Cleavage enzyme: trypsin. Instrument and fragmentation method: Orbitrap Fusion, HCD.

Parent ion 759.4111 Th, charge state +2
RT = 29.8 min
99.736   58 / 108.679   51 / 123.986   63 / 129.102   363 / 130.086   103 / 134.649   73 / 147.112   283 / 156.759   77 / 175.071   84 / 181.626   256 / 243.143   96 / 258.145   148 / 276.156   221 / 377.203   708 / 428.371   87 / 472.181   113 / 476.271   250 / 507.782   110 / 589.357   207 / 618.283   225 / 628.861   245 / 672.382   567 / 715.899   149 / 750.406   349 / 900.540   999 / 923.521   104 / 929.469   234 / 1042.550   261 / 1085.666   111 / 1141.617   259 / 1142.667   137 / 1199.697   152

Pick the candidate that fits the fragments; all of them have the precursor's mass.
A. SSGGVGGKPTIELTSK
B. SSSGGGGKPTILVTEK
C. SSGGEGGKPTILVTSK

Answer: B
Count of matched b and y ions: 4 for A, 17 for B and 4 for C.

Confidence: 0.99
What each peak is: y1-H2O (129.10), y1-NH3 (130.09), y1 (147.11), b2 (175.07), int GGK (243.14), y2-H2O (258.15), y2 (276.16), y3 (377.20), b7-H2O (472.18), y4 (476.27), y5 (589.36), b8 (618.28), y13++ (628.86), y14++ (672.38), y15++ (715.90), prec-H2O++ (750.41), y8 (900.54), b11 (929.47), b12 (1042.55), y10 (1085.67), b13 (1141.62), y11 (1142.67), y12 (1199.70)